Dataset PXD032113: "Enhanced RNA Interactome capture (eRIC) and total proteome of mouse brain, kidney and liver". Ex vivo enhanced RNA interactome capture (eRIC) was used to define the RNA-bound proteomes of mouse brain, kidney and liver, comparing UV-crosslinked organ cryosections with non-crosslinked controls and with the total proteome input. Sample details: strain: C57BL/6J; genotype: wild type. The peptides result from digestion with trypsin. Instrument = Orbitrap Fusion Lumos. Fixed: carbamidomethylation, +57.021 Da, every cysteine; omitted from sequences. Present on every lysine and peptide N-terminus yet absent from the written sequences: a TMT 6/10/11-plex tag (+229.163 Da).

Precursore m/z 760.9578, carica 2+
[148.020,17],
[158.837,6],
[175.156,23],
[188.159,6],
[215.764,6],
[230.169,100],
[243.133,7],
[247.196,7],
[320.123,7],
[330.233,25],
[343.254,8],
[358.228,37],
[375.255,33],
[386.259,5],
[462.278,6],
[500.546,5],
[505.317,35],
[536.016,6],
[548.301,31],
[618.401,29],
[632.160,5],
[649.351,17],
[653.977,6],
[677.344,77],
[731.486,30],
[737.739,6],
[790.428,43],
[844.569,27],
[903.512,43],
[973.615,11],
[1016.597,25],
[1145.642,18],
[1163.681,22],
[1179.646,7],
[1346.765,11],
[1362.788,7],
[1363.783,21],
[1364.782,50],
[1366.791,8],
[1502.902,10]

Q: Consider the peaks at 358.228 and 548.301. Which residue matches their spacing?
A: The residue mass of tryptophan (W) with oxidation to kynurenine is 190.074, which matches the gap of 190.073.

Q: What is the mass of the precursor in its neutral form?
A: 1519.901 Da, which is the difference m/z − 1.00728 multiplied by 2.

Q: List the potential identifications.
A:
- QW[Trp->Kynurenin]ELLLEK, 0.90

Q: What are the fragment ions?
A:
mz,ion
230.169,tag ion
243.133,int EL
320.123,int W[Trp->Kynurenin]E
330.233,a1+
358.228,b1+
505.317,y2+
548.301,b2+
618.401,y3+
649.351,a3+
677.344,b3+
731.486,y4+
790.428,b4+
844.569,y5+
903.512,b5+
973.615,y6+
1016.597,b6+
1145.642,b7+
1163.681,y7+

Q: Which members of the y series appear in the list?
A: y2, y3, y4, y5, y6 and y7.

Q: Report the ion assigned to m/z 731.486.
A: The signal at m/z 731.486 is annotated y4+: the last 4 residues (LLEK), charge 1+.